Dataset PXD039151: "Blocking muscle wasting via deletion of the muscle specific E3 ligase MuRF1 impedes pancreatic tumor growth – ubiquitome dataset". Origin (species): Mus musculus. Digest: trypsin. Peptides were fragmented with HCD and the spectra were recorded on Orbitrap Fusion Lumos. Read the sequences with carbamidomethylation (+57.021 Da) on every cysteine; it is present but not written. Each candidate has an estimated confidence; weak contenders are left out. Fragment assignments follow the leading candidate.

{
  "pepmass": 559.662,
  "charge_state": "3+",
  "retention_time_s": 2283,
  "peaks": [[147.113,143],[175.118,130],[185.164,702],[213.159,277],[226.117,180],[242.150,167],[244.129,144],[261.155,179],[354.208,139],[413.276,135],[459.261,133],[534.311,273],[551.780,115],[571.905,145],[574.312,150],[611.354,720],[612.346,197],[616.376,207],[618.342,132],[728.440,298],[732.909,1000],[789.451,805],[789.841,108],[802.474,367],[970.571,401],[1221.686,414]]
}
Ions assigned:
147.11	y1 +K
261.16	y2 +N
616.38	y4 +K(+114.04)I
802.47	y6 +SV
970.57	y8 +PA
534.31	y9++ +P
1221.69	y11 +PG
611.35	y11++
732.91	y13++ +DK
789.45	y14++ +L
213.16	b2 +VL
354.21	b7++
244.13	y2-NH3
185.16	a2
Best candidate: VLDKPGPPASVK(+114.04)INK - confident
Modifications: a diglycine remnant of ubiquitin on K12
Chemical formula: C75H129N21O22
Cleavages seen: 9 of 14
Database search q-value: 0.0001
Organism: Mus musculus
Observed mass: 1675.964 Da
Residues the ladder does not order: D3-K4, P5-G6, P8-A9, S10-V11, K12-I13